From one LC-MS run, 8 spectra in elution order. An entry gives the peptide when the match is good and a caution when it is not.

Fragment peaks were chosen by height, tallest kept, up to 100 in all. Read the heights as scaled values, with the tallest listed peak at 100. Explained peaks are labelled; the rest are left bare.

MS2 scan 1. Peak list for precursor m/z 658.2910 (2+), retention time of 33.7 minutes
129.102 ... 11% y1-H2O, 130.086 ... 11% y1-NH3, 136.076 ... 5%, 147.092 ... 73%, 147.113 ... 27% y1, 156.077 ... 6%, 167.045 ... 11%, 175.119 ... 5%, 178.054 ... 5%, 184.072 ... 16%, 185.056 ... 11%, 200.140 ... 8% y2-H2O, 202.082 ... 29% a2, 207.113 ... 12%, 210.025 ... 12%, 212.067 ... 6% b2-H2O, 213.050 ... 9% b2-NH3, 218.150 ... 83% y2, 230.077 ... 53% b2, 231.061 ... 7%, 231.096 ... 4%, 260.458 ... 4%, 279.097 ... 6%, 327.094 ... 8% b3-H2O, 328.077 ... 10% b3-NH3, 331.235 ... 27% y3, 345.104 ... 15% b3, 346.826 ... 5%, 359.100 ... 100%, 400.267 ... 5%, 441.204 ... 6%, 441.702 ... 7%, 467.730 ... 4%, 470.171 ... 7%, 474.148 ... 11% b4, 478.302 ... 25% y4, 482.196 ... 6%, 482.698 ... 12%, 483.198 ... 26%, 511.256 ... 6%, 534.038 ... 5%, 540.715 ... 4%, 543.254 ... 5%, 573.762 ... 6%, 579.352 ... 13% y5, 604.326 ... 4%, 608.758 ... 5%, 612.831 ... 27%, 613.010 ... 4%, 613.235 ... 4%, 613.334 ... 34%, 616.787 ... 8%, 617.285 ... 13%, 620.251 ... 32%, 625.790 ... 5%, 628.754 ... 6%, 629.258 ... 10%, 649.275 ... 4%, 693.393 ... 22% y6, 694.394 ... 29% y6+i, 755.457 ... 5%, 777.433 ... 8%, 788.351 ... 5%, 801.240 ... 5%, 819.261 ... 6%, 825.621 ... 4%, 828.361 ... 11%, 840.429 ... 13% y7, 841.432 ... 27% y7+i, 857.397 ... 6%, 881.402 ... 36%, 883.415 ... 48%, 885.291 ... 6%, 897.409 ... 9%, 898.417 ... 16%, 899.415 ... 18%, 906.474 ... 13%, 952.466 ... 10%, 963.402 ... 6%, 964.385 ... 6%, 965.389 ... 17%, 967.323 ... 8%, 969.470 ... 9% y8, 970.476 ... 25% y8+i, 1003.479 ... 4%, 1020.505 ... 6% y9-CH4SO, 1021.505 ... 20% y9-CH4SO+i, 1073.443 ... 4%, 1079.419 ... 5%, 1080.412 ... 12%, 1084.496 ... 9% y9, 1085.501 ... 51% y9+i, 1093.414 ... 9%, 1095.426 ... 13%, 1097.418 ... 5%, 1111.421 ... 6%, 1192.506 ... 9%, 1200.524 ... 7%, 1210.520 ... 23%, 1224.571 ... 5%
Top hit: NDDEM[Oxidation]NTFIAK at M+2
Est. probability: 0.99
Theoretical neutral mass: 1312.5605 Da
Protein: Iron-sulfur flavoprotein (cbdbA1164, A0A916KMU5)
Residues: 64-74
Measured neutral mass: 1314.567 Da (M+2 peak)
Residues whose order the peaks leave open: N1-D2

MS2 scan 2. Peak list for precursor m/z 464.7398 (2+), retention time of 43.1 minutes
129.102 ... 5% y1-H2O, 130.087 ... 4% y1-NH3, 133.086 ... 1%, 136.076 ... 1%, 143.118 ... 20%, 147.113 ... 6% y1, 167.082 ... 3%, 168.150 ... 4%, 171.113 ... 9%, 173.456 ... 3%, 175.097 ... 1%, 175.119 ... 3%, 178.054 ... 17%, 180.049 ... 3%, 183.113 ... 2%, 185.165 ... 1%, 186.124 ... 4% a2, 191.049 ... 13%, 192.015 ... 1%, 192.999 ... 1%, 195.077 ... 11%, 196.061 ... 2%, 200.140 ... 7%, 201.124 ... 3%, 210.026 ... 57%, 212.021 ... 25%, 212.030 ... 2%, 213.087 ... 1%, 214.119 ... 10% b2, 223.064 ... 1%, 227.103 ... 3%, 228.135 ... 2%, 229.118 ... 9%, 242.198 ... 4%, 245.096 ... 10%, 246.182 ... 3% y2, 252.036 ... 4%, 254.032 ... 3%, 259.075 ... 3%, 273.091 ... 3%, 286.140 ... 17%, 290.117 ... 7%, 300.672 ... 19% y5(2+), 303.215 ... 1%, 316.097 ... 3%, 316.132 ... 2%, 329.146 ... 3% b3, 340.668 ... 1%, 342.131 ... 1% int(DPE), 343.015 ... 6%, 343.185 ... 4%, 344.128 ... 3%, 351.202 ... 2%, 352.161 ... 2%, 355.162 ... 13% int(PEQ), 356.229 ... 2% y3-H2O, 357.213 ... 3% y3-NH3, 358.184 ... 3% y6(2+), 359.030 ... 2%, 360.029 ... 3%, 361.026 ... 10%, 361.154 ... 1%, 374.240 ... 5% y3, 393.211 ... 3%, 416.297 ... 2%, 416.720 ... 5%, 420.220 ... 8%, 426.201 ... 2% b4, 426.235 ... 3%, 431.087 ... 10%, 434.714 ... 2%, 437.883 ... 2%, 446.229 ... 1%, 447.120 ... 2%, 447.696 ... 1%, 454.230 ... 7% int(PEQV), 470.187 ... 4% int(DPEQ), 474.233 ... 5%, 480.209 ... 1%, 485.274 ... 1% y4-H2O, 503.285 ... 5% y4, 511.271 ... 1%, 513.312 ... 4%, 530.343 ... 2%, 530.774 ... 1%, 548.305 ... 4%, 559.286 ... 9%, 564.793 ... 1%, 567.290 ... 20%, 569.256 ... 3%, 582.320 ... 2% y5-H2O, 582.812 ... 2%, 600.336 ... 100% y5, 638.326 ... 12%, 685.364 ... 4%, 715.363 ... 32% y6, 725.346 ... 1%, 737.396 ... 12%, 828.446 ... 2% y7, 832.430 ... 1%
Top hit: [Carbamyl]-GLDPEQVK
Est. probability: 0.90
Theoretical neutral mass: 927.4662 Da
Precursor mass error: -1.2 ppm
Protein: Conserved domain protein (cbdbA971, A0A916KMM7)
Residues: 22-29
Measured neutral mass: 927.465 Da
Residues whose order the peaks leave open: none

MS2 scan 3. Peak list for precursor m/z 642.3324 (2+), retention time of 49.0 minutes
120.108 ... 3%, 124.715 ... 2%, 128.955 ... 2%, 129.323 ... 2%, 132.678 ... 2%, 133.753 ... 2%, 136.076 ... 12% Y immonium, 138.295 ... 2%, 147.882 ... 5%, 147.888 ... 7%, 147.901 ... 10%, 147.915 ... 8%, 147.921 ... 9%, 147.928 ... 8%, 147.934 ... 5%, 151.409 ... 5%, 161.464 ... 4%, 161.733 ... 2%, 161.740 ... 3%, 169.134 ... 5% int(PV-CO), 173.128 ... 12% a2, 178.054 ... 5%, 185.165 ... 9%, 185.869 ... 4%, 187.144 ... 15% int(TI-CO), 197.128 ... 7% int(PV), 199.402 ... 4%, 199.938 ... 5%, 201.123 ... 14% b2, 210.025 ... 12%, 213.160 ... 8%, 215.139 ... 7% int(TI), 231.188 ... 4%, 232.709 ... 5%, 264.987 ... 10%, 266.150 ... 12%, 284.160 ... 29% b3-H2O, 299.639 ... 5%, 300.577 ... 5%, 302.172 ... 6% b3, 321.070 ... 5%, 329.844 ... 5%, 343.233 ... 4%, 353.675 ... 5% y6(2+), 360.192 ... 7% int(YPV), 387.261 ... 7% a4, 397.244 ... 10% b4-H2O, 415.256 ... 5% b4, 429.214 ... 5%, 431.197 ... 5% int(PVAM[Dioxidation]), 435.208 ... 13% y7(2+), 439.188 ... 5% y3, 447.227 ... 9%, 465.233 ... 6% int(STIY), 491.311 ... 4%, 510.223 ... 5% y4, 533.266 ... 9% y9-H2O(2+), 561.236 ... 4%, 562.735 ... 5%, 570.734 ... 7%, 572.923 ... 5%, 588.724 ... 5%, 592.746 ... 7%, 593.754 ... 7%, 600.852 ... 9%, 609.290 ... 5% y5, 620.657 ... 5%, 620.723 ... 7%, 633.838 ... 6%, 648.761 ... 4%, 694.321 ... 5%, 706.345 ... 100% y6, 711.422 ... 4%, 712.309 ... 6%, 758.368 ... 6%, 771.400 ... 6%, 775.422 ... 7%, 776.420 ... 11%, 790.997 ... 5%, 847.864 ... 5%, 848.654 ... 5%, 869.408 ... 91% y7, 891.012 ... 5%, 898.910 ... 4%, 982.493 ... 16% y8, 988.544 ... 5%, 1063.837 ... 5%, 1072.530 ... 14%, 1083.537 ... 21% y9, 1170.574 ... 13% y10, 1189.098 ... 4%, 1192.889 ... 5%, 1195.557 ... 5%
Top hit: ISTIYPVAM[Dioxidation]EK
Est. probability: 0.90
Theoretical neutral mass: 1282.6479 Da
Precursor mass error: +1.8 ppm
Protein: Elongation factor Tu (tuf, Q3ZXX3)
Residues: 367-377
Measured neutral mass: 1282.650 Da
Residues whose order the peaks leave open: M9-K11

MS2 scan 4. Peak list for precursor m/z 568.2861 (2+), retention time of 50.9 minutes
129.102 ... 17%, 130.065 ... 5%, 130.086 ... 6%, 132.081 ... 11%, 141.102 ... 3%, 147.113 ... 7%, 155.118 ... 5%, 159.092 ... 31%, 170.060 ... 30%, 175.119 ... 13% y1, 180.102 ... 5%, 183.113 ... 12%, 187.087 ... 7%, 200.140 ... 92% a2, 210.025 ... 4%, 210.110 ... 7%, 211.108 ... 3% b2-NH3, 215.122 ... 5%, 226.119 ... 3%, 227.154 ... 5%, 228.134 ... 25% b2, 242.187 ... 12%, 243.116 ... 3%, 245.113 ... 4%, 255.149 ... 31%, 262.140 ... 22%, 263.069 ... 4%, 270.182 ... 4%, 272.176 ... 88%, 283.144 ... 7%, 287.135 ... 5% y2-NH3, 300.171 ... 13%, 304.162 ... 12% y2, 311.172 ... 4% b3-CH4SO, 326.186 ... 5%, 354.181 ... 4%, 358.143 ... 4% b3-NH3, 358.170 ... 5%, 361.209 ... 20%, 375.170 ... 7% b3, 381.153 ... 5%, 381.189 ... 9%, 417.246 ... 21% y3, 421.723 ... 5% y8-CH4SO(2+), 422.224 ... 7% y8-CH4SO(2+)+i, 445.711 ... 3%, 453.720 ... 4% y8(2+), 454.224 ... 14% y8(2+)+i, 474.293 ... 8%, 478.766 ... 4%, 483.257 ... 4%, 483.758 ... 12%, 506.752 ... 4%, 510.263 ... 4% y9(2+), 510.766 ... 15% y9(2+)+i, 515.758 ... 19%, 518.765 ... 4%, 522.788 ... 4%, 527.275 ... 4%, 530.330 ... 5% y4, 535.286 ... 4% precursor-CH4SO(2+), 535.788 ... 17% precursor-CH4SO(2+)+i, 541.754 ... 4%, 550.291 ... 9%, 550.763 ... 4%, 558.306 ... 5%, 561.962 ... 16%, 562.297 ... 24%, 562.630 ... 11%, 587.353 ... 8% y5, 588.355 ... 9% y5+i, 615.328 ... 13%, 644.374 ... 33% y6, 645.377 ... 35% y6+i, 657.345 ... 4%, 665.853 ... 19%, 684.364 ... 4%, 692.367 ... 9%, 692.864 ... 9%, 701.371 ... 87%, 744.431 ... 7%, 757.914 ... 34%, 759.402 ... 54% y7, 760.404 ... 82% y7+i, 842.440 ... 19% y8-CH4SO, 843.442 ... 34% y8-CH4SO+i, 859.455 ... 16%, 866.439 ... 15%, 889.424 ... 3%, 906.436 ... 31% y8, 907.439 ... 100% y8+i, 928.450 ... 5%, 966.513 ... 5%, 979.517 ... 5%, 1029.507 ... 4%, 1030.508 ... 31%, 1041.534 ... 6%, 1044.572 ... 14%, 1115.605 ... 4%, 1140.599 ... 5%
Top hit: NLM[Oxidation]DGGILER at M+2
Est. probability: 0.99
Theoretical neutral mass: 1132.5547 Da
Protein: Elongation factor P (efp, A0A916P4W4)
Residues: 42-51
Measured neutral mass: 1134.558 Da (M+2 peak)
Residues whose order the peaks leave open: none

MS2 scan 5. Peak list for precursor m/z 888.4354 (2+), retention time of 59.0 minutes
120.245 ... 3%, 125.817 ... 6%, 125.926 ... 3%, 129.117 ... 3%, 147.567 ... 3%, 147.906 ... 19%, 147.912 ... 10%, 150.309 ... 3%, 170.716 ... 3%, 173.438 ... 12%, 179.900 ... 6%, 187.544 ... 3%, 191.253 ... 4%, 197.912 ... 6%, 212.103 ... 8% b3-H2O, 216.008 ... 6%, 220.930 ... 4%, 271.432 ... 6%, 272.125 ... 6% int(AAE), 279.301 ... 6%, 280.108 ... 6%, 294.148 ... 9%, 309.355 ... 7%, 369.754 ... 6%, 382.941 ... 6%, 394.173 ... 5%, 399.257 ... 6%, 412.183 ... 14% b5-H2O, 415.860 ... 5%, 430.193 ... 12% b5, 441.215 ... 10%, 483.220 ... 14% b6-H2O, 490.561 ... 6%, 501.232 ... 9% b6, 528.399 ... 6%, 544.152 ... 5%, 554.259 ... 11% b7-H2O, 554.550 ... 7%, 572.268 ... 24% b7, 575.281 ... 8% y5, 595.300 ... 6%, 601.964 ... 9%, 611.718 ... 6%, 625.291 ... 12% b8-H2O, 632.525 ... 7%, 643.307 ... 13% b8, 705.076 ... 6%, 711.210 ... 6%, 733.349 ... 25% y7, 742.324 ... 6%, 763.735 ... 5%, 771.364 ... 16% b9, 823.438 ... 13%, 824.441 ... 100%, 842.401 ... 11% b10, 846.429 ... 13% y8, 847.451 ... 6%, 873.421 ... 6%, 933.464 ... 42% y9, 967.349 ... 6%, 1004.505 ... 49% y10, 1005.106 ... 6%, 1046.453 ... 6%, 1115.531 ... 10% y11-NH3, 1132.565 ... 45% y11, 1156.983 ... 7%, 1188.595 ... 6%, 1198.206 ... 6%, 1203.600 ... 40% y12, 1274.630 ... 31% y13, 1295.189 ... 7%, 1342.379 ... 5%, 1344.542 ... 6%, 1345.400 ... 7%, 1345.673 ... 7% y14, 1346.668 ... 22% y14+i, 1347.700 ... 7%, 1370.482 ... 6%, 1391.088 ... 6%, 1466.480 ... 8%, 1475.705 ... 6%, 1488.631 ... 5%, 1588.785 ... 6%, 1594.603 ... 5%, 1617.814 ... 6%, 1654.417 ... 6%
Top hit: ASAAEAAAQASLSAEEAAR at M+1
Est. probability: 0.99
Theoretical neutral mass: 1773.8493 Da
Protein: Methyl-accepting transducer domain-containing protein (cbdbA728, A0A916P4J0)
Residues: 136-154
Measured neutral mass: 1774.856 Da (M+1 peak)
Residues whose order the peaks leave open: A1-E5, S13-A14, E15-R19

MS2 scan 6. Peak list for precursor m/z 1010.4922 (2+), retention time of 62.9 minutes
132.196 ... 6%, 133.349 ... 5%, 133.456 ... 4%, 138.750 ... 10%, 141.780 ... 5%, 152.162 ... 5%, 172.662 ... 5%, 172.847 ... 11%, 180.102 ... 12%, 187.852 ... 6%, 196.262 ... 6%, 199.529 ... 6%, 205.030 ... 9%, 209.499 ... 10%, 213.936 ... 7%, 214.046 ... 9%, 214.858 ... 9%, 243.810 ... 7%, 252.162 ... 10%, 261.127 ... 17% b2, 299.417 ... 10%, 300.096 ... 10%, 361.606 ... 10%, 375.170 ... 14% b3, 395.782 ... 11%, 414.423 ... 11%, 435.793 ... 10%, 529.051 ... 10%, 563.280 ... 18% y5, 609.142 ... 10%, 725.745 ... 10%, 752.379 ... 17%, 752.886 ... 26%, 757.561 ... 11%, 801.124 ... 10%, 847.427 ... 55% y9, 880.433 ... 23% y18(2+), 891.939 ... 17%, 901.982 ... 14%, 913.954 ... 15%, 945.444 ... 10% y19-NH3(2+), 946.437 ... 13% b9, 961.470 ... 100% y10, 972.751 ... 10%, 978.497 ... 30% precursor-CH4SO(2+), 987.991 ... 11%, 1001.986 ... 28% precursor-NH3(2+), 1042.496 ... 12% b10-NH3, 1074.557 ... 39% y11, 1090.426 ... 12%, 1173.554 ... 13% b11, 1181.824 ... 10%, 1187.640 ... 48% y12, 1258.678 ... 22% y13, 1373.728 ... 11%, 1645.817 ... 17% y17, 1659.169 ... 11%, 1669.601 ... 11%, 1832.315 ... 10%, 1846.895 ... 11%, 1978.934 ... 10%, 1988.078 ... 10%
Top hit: LM[Oxidation]NN[Deamidated]GTNALINGGGLSETAR
Est. probability: 0.80
Also possible: LM[Oxidation]NNGTN[Deamidated]ALINGGGLSETAR (0.10)
Localization is not certain.
Protein: glutamine synthetase (glnA, A0A916NW37)
Residues: 276-295
Measured neutral mass: 2018.970 Da

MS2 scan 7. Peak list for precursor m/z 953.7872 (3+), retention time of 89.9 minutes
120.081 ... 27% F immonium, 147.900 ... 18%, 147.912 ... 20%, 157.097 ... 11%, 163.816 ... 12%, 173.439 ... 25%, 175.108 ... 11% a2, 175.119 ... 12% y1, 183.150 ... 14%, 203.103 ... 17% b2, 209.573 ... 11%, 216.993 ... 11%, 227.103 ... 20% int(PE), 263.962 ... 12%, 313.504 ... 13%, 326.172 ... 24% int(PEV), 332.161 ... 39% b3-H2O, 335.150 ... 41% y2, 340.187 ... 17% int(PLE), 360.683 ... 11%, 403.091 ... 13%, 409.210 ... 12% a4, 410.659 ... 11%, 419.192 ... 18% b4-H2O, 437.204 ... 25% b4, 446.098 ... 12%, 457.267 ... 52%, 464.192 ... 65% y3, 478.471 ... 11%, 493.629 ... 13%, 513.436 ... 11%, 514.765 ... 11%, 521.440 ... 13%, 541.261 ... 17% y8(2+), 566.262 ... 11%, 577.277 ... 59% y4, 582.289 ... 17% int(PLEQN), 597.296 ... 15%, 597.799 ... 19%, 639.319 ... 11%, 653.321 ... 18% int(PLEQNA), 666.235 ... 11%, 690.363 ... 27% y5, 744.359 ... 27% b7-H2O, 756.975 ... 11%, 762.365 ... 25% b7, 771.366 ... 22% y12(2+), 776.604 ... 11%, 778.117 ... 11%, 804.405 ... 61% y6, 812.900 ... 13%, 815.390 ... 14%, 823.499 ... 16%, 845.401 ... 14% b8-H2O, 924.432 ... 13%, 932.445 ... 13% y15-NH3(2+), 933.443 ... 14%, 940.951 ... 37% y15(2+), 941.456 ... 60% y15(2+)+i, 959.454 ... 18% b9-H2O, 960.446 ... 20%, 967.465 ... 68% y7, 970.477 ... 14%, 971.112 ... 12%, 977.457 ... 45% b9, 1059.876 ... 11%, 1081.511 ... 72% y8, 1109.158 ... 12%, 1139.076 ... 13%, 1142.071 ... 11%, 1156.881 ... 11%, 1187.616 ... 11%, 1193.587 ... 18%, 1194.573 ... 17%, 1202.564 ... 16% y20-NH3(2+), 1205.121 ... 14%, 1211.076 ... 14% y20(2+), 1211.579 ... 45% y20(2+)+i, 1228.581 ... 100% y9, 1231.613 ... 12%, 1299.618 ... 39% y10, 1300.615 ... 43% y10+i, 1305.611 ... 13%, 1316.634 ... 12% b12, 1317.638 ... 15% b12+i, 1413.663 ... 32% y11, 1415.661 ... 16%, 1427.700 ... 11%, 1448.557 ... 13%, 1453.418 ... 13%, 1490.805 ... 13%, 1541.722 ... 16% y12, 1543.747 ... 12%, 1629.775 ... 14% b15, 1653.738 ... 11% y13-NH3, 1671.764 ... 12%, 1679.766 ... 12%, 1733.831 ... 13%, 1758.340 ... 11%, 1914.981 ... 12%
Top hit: TTFSPEVTNPLEQNAFNYNLLEC[Carbamidomethyl]R at M+2
Est. probability: 0.99
Theoretical neutral mass: 2856.3389 Da
Protein: Ni/Fe hydrogenase, iron-sulfur cluster-binding subunit (cbdbA131, A0A916KLK3)
Residues: 33-56
Measured neutral mass: 2858.340 Da (M+2 peak)
Residues whose order the peaks leave open: F3-S4, P5-V7, T8-N9, P10-E12

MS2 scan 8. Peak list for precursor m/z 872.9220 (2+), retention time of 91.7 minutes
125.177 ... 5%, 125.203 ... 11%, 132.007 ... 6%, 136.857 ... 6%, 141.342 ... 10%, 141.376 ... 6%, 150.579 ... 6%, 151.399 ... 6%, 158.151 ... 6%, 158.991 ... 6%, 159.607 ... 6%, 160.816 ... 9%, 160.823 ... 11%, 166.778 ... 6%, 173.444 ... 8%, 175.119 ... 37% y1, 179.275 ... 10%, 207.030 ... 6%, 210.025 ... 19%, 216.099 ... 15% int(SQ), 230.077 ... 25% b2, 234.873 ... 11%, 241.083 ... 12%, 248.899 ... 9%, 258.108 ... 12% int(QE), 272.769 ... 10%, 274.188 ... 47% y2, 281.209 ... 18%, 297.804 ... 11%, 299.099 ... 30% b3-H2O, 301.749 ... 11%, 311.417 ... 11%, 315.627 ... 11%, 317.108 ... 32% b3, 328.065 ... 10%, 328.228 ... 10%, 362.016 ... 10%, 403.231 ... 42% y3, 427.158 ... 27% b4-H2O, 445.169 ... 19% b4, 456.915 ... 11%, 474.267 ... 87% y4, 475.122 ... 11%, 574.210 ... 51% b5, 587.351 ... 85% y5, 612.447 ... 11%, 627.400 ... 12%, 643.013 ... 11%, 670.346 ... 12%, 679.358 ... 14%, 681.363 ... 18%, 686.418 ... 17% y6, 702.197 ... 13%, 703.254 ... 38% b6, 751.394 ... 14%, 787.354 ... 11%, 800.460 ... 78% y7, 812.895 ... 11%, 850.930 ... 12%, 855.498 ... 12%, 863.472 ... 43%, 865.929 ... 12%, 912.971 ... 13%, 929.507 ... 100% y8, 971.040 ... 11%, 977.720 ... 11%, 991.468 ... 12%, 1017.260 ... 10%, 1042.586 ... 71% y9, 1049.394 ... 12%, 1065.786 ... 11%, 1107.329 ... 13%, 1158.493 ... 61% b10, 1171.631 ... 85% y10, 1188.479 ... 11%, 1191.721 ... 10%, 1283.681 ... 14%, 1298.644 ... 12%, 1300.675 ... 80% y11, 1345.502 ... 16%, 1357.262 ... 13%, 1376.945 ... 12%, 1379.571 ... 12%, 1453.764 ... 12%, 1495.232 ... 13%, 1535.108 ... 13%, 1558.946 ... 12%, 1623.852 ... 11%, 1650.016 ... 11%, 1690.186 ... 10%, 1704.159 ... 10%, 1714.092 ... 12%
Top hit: [Carbamyl]-DASQEELENVIAEVR
Est. probability: 0.90
Theoretical neutral mass: 1743.8275 Da
Precursor mass error: +1.1 ppm
Protein: Phospho-2-dehydro-3-deoxyheptonate aldolase (aroF, A0A916NUH4)
Residues: 7-21
Measured neutral mass: 1743.829 Da
Residues whose order the peaks leave open: D1-A2

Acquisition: Sampled organism(s): Dehalococcoides mccartyi CBDB1. Sample conditions: strain: CBDB1; material: cells; medium: carbonate-buffered synthetic medium with acetate, hydrogen and 1,2,3-trichlorobenzene. The proteins had been digested by trypsin.